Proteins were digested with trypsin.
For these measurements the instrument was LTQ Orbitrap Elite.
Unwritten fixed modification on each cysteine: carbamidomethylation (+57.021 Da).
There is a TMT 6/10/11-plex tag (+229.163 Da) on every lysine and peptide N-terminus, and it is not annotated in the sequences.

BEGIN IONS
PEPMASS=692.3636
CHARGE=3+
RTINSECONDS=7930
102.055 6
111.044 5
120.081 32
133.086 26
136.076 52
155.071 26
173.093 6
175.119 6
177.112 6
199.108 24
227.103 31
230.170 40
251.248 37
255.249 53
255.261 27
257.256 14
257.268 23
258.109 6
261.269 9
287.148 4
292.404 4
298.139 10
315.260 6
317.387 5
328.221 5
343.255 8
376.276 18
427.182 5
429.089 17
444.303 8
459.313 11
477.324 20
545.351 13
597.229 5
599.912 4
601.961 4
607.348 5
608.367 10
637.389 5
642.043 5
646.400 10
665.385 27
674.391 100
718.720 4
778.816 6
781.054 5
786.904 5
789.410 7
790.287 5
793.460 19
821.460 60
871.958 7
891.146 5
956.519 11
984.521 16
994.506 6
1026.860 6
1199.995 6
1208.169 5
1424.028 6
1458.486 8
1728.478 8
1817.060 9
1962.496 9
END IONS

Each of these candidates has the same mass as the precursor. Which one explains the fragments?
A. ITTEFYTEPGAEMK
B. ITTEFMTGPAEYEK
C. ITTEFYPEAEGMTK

C - ITTEFYPEAEGMTK. Per candidate, the matched b and y ions number 7 for A, 6 for B and 11 for C.

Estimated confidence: very high, 99%
Ions assigned: y1 +K at 376.276, y2 +T at 477.324, y3 +M at 608.367, y4 +G at 665.385, y7 +EAE at 994.506, b1 +I at 343.255, b2 +T at 444.303, b3 +T at 545.351, b4 +E at 674.391, b5 +F at 821.460, b6 +Y at 984.521, y2-H2O at 459.313, a1 at 315.260, a4 at 646.400, a5 at 793.460, int. PE-CO at 199.108, int. PE at 227.103, int. AEG at 258.109, int. PEA at 298.139, int. PEAE at 427.182, Imm-E at 102.055, Imm-F at 120.081, Imm-Y at 136.076, intact tag at 230.170